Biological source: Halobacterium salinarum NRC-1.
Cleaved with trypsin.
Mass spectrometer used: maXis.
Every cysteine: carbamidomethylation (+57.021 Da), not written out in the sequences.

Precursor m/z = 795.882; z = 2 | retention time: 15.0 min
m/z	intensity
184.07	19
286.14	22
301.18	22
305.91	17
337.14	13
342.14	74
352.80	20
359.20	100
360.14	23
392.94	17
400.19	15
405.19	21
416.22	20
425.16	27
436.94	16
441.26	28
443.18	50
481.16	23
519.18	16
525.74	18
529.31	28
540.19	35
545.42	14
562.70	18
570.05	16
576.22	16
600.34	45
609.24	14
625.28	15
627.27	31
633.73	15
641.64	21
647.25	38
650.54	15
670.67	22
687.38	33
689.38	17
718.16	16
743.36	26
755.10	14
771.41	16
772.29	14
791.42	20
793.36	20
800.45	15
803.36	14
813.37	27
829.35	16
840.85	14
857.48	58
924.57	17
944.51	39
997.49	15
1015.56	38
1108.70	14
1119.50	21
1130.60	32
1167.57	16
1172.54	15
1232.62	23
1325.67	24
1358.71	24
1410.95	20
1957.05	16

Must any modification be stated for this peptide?
Yes. To be listed: acetylation on the N-terminus.

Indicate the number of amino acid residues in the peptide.
Length: 16 residues.

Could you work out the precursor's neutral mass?
Result 1589.749 Da; calc: (m/z − 1.00728) × 2.

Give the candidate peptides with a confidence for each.
[Acetyl]-SETTDASGLSAGLPSR
Match confidence: near certain, 99%

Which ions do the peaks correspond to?
y3 at 359.20 | b3 at 360.14 | b4-H2O at 443.18 | y5 at 529.31 | b5 at 576.22 | y6 at 600.34 | b6 at 647.25 | y7 at 687.38 | y8 at 800.45 | y9 at 857.48 | y10 at 944.51 | y11 at 1015.56 | b12 at 1119.50 | y12 at 1130.60